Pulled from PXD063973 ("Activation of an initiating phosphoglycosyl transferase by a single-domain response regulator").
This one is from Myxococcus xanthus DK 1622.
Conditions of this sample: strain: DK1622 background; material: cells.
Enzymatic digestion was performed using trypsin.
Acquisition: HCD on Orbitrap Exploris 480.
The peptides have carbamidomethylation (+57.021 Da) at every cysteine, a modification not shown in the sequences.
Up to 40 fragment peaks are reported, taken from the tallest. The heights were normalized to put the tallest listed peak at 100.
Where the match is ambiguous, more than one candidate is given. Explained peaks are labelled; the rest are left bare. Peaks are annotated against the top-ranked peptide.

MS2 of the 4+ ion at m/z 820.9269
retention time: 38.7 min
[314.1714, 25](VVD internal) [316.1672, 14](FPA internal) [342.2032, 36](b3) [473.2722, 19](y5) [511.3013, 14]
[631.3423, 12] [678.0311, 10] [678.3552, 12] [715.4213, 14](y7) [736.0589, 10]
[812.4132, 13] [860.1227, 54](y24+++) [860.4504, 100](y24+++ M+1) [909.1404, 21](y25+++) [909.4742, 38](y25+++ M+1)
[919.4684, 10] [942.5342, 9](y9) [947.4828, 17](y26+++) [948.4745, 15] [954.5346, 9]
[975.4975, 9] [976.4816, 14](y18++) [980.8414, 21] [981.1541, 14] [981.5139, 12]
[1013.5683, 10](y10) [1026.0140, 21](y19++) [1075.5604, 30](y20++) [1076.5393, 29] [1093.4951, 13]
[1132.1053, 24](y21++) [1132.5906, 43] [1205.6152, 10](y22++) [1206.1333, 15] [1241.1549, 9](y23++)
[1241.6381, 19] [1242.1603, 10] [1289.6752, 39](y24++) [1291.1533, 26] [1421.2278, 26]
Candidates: {"IEVVDFPAFIVVDDKGNDFFANINKPSAAK": "very likely, 90%"}
Elemental formula: C152H230N36O45; Matched intensity: 60%; Taxon: Myxococcus xanthus; Neutral mass: 3279.678 Da